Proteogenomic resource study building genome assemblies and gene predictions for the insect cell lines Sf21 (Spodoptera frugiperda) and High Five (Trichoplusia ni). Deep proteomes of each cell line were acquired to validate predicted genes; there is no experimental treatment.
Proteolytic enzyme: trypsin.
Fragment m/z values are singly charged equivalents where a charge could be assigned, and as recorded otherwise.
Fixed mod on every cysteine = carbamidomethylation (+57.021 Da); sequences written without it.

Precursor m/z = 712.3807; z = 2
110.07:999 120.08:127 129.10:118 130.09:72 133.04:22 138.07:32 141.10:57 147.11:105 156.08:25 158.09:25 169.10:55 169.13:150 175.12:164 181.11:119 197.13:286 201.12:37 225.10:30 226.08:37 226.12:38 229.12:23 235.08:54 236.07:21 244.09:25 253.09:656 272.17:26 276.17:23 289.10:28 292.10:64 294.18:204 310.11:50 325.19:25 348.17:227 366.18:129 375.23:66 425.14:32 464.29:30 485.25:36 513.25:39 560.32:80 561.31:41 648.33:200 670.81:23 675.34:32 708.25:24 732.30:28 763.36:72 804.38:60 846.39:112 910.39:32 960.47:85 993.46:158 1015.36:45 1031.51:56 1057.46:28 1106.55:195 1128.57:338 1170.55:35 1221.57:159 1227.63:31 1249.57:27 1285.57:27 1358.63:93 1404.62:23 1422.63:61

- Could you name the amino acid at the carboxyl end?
  It is arginine (R).

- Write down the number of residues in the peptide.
  It has 14 residues.

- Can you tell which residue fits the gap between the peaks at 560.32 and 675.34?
  The interval measures 115.02 and matches aspartate (D), residue mass 115.03.

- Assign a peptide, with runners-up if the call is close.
  - VPVPAGVEDGQTVR 99%

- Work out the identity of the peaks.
  1128.57 = y11; 197.13 = b2; 294.18 = PVP internal; 175.12 = y1; 169.13 = a2; 960.47 = y9; 560.32 = y5; 375.23 = y3; 804.38 = y7; 1031.51 = y10; 226.12 = PAG internal; 675.34 = y6; 1227.63 = y12; 464.29 = b5; 158.09 = y1-17; 325.19 = VPAG internal

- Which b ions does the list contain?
  b2 and b5.

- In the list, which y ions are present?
  y1, y3, y5, y6, y7, y9, y10, y11 and y12.

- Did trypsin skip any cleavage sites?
  Zero missed sites.

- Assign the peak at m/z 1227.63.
  The peak at m/z 1227.63 comes from y12, that is, the last 12 residues (VPAGVEDGQTVR), charge 1+.